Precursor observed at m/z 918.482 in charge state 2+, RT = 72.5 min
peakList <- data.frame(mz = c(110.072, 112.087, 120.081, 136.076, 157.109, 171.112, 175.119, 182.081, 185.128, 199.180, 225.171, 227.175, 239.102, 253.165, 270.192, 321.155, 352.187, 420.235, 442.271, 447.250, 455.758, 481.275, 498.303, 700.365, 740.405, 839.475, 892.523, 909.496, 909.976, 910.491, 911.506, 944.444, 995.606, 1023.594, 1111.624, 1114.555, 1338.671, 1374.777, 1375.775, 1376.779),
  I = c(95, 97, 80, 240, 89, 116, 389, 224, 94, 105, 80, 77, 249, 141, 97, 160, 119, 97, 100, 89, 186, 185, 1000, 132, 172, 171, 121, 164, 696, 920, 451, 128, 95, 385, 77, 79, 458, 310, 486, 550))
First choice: RLIDMGEEIGLATVYR, probability 90%
Mods: none | Molecular formula: C80H134N22O25S | Monoisotopic mass: 1834.9611 Da | Intensity explained: 46% | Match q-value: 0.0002 | Neutral mass: 1834.949 Da
Peaks accounted for: 498.303 = b4 | 909.976 = precursor-NH3 2+ | 1338.671 = y12 | 175.119 = y1 | 136.076 = imm(Y) | 481.275 = b4-NH3 | 321.155 = y2-NH3 | 253.165 = b2-NH3 | 700.365 = b13 2+ | 944.444 = b8 | 892.523 = y8 | 171.112 = int(IG) | 199.180 = int(LI-CO) | 112.087 = imm(R-NH3) | 270.192 = b2 | 185.128 = int(LA) | 157.109 = y1-H2O | 1114.555 = b10 | 227.175 = int(LI)

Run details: The enzyme used for digestion was trypsin. Instrument: Q Exactive HF (fragmentation by HCD).